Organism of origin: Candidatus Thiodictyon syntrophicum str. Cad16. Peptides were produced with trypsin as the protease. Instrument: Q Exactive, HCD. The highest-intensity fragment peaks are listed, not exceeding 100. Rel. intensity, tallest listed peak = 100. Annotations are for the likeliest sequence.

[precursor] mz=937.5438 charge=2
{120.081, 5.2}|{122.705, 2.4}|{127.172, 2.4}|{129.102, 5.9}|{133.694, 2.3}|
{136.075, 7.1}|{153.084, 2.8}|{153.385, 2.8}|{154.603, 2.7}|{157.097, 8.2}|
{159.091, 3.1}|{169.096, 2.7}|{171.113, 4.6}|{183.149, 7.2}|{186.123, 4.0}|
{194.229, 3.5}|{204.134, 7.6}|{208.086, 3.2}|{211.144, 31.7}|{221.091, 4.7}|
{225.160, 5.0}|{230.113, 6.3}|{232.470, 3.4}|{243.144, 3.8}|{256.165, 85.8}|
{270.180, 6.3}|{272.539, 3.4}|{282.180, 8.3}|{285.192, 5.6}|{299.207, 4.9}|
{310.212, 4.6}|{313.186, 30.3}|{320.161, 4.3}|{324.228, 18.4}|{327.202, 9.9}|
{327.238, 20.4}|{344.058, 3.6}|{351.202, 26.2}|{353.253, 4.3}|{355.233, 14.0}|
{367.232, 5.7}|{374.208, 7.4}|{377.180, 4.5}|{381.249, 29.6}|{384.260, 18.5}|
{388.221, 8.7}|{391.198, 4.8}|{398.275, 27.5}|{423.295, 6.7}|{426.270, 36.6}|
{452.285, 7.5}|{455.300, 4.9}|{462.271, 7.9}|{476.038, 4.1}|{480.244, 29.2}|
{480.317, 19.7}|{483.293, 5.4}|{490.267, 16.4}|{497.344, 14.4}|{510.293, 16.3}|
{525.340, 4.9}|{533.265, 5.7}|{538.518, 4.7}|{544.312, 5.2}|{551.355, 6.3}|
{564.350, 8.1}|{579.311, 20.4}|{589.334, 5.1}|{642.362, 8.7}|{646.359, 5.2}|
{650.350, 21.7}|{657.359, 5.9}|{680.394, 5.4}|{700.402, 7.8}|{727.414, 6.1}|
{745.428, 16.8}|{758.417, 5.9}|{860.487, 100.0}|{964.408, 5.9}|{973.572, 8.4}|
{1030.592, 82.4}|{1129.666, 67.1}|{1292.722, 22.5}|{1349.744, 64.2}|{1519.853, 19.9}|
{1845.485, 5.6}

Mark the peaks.
y2 204.134
y3 351.202
y4 480.244
y5 579.311
y6 650.350
y8 860.487
y9 973.572
y10 1030.592
y11 1129.666
y12 1292.722
y13 1349.744
y15 1519.853
b2 157.097
b3 256.165
b4 355.233
b6 525.340
b8 745.428
y2-H2O 186.123
b7-H2O 564.350
b8-H2O 727.414
a2 129.102
a4 327.238
a6 497.344
internal-GL 171.113
internal-LP-CO 183.149
internal-LP 211.144
internal-GY 221.091
internal-VGL 270.180
internal-PLA 282.180
internal-GVVG 313.186
internal-GYV 320.161
internal-LPL 324.228
internal-VGLG 327.202
internal-VGLP 367.232
internal-GYVG 377.180
internal-GLPL 381.249
internal-GLGY 391.198
internal-PLAVE 510.293
internal-PLAVEF 657.359
imm(F) 120.081
imm(Y) 136.075

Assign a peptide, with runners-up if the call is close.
{"VGVVGLGYVGLPLAVEFGK": "high"}

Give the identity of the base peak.
For m/z 860.487, the assignment is y8: the last 8 residues (PLAVEFGK), charge 1+.

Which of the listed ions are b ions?
b2, b3, b4, b6 and b8.